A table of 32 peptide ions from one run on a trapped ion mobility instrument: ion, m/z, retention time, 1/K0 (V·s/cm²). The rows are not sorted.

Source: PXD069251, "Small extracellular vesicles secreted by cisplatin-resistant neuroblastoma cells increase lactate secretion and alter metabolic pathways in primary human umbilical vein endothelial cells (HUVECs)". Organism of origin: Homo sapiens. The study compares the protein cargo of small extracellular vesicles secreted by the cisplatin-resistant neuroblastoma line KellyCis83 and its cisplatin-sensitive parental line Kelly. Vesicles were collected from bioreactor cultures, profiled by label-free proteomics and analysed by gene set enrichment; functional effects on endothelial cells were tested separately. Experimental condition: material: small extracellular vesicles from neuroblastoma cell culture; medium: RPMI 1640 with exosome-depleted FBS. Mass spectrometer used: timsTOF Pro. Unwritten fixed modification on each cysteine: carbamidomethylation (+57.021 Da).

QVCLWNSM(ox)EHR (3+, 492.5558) RT 19.0 min; 1/K0 = 0.785
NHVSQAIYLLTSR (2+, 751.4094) RT 32.6 min; 1/K0 = 1.014
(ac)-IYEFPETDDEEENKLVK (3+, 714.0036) RT 37.6 min; 1/K0 = 0.975
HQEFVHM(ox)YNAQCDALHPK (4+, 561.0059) RT 16.0 min; 1/K0 = 0.845
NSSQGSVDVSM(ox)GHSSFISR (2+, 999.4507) RT 19.3 min; 1/K0 = 1.129
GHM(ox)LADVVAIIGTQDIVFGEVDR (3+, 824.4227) RT 53.1 min; 1/K0 = 0.941
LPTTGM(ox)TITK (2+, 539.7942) RT 15.6 min; 1/K0 = 0.860
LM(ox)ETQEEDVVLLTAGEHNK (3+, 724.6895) RT 30.5 min; 1/K0 = 0.982
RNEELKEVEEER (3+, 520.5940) RT 11.8 min; 1/K0 = 0.806
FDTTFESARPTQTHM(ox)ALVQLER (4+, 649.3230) RT 29.9 min; 1/K0 = 0.925
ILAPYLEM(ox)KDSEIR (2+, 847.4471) RT 28.5 min; 1/K0 = 1.152
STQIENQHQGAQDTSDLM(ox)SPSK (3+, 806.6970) RT 13.6 min; 1/K0 = 0.930
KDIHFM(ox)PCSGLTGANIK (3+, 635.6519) RT 24.0 min; 1/K0 = 0.858
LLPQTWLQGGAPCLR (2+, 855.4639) RT 43.1 min; 1/K0 = 1.072
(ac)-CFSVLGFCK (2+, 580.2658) RT 47.5 min; 1/K0 = 0.883
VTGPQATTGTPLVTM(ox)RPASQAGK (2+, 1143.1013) RT 19.3 min; 1/K0 = 1.240
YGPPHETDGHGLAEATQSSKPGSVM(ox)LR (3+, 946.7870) RT 20.3 min; 1/K0 = 1.119
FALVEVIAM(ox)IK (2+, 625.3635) RT 51.9 min; 1/K0 = 0.953
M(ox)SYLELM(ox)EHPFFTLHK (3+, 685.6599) RT 37.1 min; 1/K0 = 0.876
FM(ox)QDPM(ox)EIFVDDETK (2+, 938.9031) RT 33.3 min; 1/K0 = 1.110
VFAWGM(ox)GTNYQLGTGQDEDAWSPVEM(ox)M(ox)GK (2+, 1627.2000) RT 44.1 min; 1/K0 = 1.386
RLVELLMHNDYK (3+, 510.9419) RT 26.3 min; 1/K0 = 0.801
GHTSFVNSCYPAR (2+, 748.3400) RT 15.6 min; 1/K0 = 1.002
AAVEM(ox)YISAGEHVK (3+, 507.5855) RT 22.9 min; 1/K0 = 0.794
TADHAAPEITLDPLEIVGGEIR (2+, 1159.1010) RT 51.4 min; 1/K0 = 1.272
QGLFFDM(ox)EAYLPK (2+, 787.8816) RT 44.2 min; 1/K0 = 1.044
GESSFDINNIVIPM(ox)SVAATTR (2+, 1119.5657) RT 44.5 min; 1/K0 = 1.221
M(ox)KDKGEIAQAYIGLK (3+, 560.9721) RT 21.4 min; 1/K0 = 0.853
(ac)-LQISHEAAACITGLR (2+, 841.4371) RT 35.7 min; 1/K0 = 1.085
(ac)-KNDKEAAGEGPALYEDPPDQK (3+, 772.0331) RT 18.3 min; 1/K0 = 0.888
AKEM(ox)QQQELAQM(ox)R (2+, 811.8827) RT 9.5 min; 1/K0 = 1.038
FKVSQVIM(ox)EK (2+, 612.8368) RT 21.2 min; 1/K0 = 0.960